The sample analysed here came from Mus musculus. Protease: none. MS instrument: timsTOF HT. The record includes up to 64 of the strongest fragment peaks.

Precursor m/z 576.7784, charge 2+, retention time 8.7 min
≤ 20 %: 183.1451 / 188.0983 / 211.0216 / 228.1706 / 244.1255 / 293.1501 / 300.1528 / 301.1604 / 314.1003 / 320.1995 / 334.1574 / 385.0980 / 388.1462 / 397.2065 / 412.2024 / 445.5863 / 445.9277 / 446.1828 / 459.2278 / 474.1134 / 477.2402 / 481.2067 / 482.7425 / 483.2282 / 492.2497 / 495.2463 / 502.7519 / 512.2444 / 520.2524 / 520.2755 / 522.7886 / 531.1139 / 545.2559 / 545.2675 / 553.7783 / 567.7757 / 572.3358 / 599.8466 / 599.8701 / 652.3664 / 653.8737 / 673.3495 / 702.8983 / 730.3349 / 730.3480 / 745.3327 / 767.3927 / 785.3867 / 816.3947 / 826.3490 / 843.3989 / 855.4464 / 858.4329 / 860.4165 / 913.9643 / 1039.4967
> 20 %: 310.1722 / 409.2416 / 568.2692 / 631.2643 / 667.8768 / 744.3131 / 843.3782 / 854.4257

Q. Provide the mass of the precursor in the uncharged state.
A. From (m/z − 1.00728) × 2 we get 1151.542 Da.

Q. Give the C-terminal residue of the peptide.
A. Y, that is, tyrosine.

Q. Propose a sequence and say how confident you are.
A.
#1 (ac)-AGQSDKDVKY, probability 99%

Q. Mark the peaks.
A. y2 = 310.1722 | y3 = 409.2416 | y5 = 652.3664 | y6 = 767.3927 | y7 = 854.4257 | y9 = 1039.4967 | y9++ = 520.2524 | b7 = 744.3131 | b8 = 843.3782 | y2-NH3 = 293.1501 | y8-H2O++ = 482.7425 | y8-NH3++ = 483.2282 | b8-NH3 = 826.3490 | b9-H2O++ = 477.2402 | p-H2O++ = 567.7757 | p-NH3++ = 568.2692 | int. VK = 228.1706 | int. DK = 244.1255 | int. GQSD = 388.1462 | int. SDKD = 446.1828